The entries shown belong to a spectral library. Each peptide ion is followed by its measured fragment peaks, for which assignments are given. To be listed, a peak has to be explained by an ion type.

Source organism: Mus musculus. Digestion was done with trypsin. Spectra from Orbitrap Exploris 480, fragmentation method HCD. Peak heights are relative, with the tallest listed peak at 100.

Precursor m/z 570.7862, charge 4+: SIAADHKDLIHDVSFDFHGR
pico 173.129 intens. 100 = a2
pico 175.119 intens. 9 = y1
pico 185.104 intens. 10 = y3^2
pico 187.108 intens. 13 = VS internal
pico 201.123 intens. 14 = b2
pico 232.142 intens. 15 = y2
pico 253.092 intens. 12 = DH internal
pico 258.638 intens. 13 = y4^2
pico 516.269 intens. 12 = y4
pico 520.755 intens. 11 = y18^4
pico 521.005 intens. 10 = y18^4 13C
pico 608.304 intens. 12 = y15^3
pico 608.780 intens. 24 = y10^2
pico 631.292 intens. 11 = y5
pico 670.325 intens. 11 = y17^3
pico 694.009 intens. 11 = y18^3
pico 778.360 intens. 15 = y6
pico 865.406 intens. 30 = y7
pico 964.471 intens. 18 = y8
pico 1079.499 intens. 18 = y9
pico 1080.493 intens. 18 = y9 13C
Probability correct: 99%

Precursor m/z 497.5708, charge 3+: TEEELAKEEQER
pico 175.119 intens. 51 = y1
pico 203.103 intens. 83 = a2
pico 231.102 intens. 50 = b2
pico 501.771 intens. 60 = y8^2
pico 561.266 intens. 52 = y4
pico 690.307 intens. 100 = y5
pico 818.411 intens. 54 = y6
pico 889.445 intens. 56 = y7
Probability correct: 99%